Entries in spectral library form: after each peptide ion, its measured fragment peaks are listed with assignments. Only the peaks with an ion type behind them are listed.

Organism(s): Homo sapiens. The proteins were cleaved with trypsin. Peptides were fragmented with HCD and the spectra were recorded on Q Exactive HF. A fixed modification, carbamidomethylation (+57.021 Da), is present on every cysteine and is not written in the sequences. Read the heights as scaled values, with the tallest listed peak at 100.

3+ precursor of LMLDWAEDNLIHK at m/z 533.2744
129.10: 5.7 [y1-H2O]
130.09: 7.9 [y1-NH3]
147.11: 11.2 [y1]
159.09: 70.1 [W immonium]
201.09: 3.0 [internal-AE]
201.12: 7.2 [internal-LD-CO]
217.14: 100.0 [a2]
229.12: 8.3 [internal-LD]
230.13: 5.5 [internal-WA-CO]
245.13: 31.3 [b2]
251.15: 7.0 [internal-IH]
258.12: 6.8 [internal-WA]
266.16: 20.8 [y2-H2O]
274.12: 21.1 [internal-DW-CO]
284.17: 43.6 [y2]
302.11: 15.0 [internal-DW]
343.16: 2.7 [internal-DNL]
360.16: 12.7 [internal-MLD]
373.15: 6.2 [internal-DWA]
397.26: 12.3 [y3]
415.20: 10.1 [internal-LDW]
470.25: 4.1 [y8++]
486.23: 5.7 [internal-LDWA]
502.19: 2.7 [internal-DWAE]
510.34: 4.7 [y4]
554.78: 10.7 [y9-NH3++]
563.29: 10.7 [y9++]
620.80: 6.0 [y10++]
624.38: 11.6 [y5]
677.34: 4.9 [y11++]
739.41: 19.6 [y6]
850.44: 7.4 [y7-H2O]
868.45: 34.0 [y7]
921.48: 4.7 [y8-H2O]
922.47: 4.1 [y8-NH3]
939.49: 43.3 [y8]
1125.57: 11.3 [y9]
1240.59: 8.7 [y10]
Confidence in the match: confident

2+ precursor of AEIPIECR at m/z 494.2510
158.09: 1.8 [y1-NH3]
173.09: 24.6 [a2]
175.12: 7.4 [y1]
183.15: 11.4 [internal-IP-CO]
201.09: 54.1 [b2]
211.14: 4.6 [internal-IP]
286.18: 1.1 [a3]
314.17: 2.2 [b3]
318.12: 1.5 [y2-NH3]
335.15: 13.4 [y2]
337.67: 33.7 [y5++]
340.19: 1.9 [internal-EIP]
394.21: 1.8 [y6++]
447.17: 1.0 [y3-NH3]
464.19: 15.1 [y3]
577.28: 13.8 [y4]
656.32: 1.1 [y5-H2O]
657.30: 4.1 [y5-NH3]
674.33: 100.0 [y5]
787.41: 8.2 [y6]
Confidence in the match: confident

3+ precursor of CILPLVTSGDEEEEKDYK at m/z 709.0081
129.10: 33.1 [y1-H2O]
130.09: 13.6 [y1-NH3]
133.04: 8.8 [a1]
136.08: 25.1 [Y immonium]
147.08: 7.9 [y2-NH3++]
147.11: 21.8 [y1]
173.13: 7.1 [internal-VT-CO]
183.11: 7.4 [internal-VT-H2O]
183.15: 24.0 [internal-LP-CO]
201.12: 7.6 [internal-VT]
211.14: 38.3 [internal-LP]
246.13: 100.0 [a2]
274.12: 58.8 [b2]
310.18: 20.4 [y2]
310.21: 12.8 [internal-PLV]
324.23: 5.1 [internal-ILP]
387.21: 9.5 [b3]
682.34: 4.8 [y5]
715.31: 7.8 [y12++]
764.84: 9.5 [y13++]
869.90: 17.5 [y15++]
926.45: 7.9 [y16++]
1241.51: 6.9 [y10]
1328.54: 12.3 [y11]
1429.60: 19.6 [y12]
1528.67: 6.0 [y13]
Confidence in the match: confident